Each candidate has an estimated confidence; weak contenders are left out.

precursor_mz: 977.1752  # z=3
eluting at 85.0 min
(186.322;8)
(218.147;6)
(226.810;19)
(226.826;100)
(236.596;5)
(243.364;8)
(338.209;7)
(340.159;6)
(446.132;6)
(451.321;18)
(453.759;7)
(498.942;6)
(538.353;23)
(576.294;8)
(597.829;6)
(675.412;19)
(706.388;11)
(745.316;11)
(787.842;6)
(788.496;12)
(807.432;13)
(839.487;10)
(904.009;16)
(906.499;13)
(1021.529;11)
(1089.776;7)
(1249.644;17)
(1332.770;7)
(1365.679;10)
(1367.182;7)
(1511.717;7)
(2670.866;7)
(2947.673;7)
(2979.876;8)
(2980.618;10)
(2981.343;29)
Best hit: (tmtpro)-NTWTVDEVDFSTDLVDLHSK(tmtpro) (confidence 99%)
Mods: a TMTpro tag on the N-terminus and a TMTpro tag on K20; Chemical formula: C118[13C]14H203N27[15N]4O43; Mass error: +1.2 ppm; From protein: Ribonucleoside-diphosphate reductase subunit beta (nrdB, Q6MLM4); Protein positions: 33-52; Taxon: Bdellovibrio bacteriovorus; Order not fixed by the main ion series: N1-W3, E7-V8, D9-D16
Assigned peaks: y(3)^2 = 338.209; y(1) = 451.321; y(2) = 538.353; y(3) = 675.412; b(3) = 706.388; y(4) = 788.496; b(4) = 807.432; b(5) = 906.499; b(6) = 1021.529; b(8) = 1249.644

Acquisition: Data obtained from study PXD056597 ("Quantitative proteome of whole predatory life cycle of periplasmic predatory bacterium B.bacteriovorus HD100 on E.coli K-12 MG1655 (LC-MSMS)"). Species of origin: Bdellovibrio bacteriovorus HD100. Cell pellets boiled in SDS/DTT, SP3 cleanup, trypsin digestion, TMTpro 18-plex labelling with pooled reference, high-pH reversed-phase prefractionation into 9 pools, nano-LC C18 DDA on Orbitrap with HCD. Sample conditions: strain: HD100 and K-12 MG1655; material: cell pellet; genotype: wild type; medium: Ca/HEPES buffer. Peptides were produced with trypsin as the protease. Source instrument: Orbitrap Fusion Lumos.